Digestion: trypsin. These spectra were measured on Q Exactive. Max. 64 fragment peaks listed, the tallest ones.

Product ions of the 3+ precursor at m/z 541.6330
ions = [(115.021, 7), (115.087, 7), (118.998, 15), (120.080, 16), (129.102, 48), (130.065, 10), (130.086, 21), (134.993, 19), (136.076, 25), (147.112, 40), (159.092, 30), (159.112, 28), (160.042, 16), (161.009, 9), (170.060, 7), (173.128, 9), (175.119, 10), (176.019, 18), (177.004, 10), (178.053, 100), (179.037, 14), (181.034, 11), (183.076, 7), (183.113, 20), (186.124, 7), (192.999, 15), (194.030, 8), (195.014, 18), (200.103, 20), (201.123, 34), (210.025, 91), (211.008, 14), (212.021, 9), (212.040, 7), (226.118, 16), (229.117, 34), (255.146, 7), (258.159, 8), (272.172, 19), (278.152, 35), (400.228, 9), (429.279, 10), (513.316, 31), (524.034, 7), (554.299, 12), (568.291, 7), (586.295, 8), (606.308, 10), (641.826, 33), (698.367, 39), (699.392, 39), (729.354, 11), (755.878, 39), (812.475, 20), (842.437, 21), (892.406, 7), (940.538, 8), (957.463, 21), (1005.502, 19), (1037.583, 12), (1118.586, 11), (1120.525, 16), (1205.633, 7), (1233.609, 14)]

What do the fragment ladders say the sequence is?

From precursor m/z 541.6330 and charge 3+, the neutral mass comes to 1621.877 Da.

y ions, from the C-terminus, starting at water plus a proton (19.018):
y1 175.119: +156.101 = R
y2 272.172: +97.053 = P
y3 400.228: +128.056 = Q
y4 513.316: +113.088 = L/I
y5 699.392: +186.076 = W
y6 812.475: +113.083 = L/I
y7 940.538: +128.063 = Q
y8 1037.583: +97.045 = P
The gap from the last y ion to the whole peptide (MH+) is 585.30, which corresponds to unidentified residues

In the b series, reading runs from the N-terminus and begins at a proton (1.007):
b2 200.103: +199.096 = a mass that would fit A + Q
b ion 586.295: +386.192 = unidentified residues

Putting the steps together: <gap 199.096><gap 386.192>PQLWLQPR. This is not a full sequence. Leu and Ile weigh the same, so both are written L.

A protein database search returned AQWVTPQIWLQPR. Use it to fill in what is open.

The gap of 199.096 is AQ, calculated 199.096.
The gap of 386.192 is WVT, calculated 386.195.
The whole peptide comes to 1621.873 Da, against 1621.877 measured.

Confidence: confident, 99%
Peak annotations:
m/z 175.12: y1+
m/z 272.17: y2+
m/z 400.23: y3+
m/z 513.32: y4+
m/z 699.39: y5+
m/z 812.48: y6+
m/z 940.54: y7+
m/z 1037.58: y8+
m/z 200.10: b2+
m/z 586.30: b5+
m/z 255.15: y2-NH3+
m/z 183.08: b2-NH3+
m/z 568.29: b5-H2O+
m/z 1205.63: b10-H2O+
m/z 159.09: imm. W